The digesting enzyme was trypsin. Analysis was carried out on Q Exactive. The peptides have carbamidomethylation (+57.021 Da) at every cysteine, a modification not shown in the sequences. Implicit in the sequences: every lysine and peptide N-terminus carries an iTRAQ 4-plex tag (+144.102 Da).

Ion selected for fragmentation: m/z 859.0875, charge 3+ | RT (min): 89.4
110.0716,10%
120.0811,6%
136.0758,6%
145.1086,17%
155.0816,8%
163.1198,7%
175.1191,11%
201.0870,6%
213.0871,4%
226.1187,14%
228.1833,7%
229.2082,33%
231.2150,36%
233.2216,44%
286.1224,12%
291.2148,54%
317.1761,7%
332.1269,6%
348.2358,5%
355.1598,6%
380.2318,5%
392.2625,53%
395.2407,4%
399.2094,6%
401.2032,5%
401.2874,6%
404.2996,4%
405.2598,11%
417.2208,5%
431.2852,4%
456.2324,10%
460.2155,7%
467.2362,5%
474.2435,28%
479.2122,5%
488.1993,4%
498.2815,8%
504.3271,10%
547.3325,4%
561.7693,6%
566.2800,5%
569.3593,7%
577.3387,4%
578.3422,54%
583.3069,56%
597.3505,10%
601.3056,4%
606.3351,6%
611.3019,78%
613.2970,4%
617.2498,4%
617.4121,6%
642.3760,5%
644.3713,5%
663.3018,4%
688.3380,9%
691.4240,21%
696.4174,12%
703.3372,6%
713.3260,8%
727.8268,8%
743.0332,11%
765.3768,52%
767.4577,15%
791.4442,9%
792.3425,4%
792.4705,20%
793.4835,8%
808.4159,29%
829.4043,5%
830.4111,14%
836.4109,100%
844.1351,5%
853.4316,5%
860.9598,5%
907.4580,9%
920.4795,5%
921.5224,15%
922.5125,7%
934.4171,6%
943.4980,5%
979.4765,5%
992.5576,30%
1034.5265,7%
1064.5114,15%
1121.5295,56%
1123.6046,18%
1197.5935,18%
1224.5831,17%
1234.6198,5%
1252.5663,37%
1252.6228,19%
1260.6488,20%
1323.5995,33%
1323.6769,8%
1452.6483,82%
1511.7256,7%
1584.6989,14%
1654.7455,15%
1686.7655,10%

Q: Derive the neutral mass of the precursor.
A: Applying (m/z − 1.00728) × 3 yields 2574.241 Da.

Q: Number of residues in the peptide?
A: It contains 22 residues.

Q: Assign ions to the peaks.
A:
110.0716  immonium H
145.1086  whole tag
155.0816  PG internal
201.0870  AE internal
226.1187  PGA internal
286.1224  PMG internal
291.2148  y_1
332.1269  MAE internal
392.2625  y_2
399.2094  b_3-H2O
417.2208  b_3
456.2324  b_4-H2O
467.2362  b_9(2+)
474.2435  b_4
488.1993  PMGMA internal
578.3422  y_3
583.3069  a_5
611.3019  b_5
691.4240  y_4
765.3768  b_7
792.3425  b_15(2+)
792.4705  y_5
808.4159  a_8
836.4109  b_8
921.5224  y_6
992.5576  y_7
1064.5114  b_10
1121.5295  b_11
1123.6046  y_8
1234.6198  y_9-H2O
1252.5663  b_12
1252.6228  y_9
1323.5995  b_13
1323.6769  y_10
1452.6483  b_14
1511.7256  y_12
1654.7455  b_16

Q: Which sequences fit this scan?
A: {"ANSGHPGAPMGMAEMAETLWTK": "90%"}

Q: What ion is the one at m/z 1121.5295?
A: The peak at m/z 1121.5295 is assigned to b_11, which represents the first 11 residues (ANSGHPGAPMG), charge 1+.

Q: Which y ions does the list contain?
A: y1, y2, y3, y4, y5, y6, y7, y8, y9, y10 and y12.

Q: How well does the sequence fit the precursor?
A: Referenced to the computed m/z of 859.0830, the error is +5.2 ppm.